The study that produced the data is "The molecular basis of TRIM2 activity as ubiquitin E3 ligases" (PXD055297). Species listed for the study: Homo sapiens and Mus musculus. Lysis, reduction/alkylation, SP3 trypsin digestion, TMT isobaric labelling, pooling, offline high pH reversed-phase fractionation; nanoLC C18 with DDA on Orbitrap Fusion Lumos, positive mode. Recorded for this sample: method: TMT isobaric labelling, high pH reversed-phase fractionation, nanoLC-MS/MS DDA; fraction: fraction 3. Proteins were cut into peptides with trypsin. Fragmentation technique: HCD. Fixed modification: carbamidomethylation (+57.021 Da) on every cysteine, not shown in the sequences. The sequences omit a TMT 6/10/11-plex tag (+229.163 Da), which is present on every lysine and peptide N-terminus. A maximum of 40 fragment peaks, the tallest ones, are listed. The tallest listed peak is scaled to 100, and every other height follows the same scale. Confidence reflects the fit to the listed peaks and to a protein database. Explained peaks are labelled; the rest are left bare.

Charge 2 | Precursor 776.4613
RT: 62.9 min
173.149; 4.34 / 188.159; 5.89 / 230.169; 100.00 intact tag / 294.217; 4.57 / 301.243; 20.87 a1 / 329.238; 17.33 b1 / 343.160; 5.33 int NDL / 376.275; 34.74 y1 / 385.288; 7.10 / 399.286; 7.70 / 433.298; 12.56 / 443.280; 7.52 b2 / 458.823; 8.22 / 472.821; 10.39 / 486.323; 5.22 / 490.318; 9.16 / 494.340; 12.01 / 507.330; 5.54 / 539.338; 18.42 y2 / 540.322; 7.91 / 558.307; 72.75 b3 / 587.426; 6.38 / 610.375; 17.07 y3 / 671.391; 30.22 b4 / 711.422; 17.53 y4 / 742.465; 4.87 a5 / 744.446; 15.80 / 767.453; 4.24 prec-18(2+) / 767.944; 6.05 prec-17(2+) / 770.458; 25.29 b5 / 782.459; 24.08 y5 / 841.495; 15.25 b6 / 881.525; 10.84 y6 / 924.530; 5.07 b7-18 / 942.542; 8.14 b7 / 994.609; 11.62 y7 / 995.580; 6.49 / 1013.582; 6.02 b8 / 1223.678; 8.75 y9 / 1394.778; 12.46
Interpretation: VNDLVATAYK, 99%
PTMs: only the fixed ones
Monoisotopic mass: 1550.9074 Da
Bonds covered: 9 of 9
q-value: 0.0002
Protein: Conserved oligomeric Golgi complex subunit 3 (Cog3, Q8CI04)
Location: 738-747
Taxon: Mus musculus
Precursor neutral mass: 1550.908 Da
Residues whose order the peaks leave open: none